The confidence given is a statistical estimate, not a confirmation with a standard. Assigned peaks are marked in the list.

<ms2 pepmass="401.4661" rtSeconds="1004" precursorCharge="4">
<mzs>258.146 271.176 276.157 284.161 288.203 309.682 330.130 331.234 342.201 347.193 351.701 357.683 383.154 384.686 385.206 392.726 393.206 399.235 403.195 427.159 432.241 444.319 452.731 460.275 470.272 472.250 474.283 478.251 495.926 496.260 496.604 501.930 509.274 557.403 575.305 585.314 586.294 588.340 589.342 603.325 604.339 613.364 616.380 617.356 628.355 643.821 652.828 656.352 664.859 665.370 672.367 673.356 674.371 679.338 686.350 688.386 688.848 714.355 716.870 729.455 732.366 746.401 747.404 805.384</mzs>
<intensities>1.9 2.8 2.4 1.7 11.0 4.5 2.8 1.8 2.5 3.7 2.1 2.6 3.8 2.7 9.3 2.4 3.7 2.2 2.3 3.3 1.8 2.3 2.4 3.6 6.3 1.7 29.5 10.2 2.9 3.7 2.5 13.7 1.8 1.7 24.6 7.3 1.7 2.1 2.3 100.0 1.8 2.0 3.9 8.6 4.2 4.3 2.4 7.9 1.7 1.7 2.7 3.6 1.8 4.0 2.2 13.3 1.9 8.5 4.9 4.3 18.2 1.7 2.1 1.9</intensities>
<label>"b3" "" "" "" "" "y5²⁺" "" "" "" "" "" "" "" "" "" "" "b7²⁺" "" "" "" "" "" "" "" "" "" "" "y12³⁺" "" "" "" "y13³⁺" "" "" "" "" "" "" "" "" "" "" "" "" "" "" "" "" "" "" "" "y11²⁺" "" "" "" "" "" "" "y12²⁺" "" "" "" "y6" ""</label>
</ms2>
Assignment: VASIREEAESRLDK
Match probability: 90%
Alternatives: nothing close
PTMs: none | Theoretical neutral mass: 1601.8373 Da | Mass error: -1.2 ppm | Explained intensity: 11% | Backbone bonds with an ion: 6 of 13 | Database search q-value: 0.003

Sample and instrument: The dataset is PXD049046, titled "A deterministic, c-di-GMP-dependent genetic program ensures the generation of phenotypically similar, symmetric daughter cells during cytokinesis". The sample analysed here came from Myxococcus xanthus. Conditions of this sample: material: cells; treatment: biotin 100 µM and cephalexin 35 µg/ml; time: 4 h; medium: 1% CTT liquid medium; extract: streptavidin enrichment of biotinylated proteins, on-bead tryptic digest. Proteolysis was carried out with trypsin. MS instrument: Orbitrap Exploris 480 | fragmentation: HCD.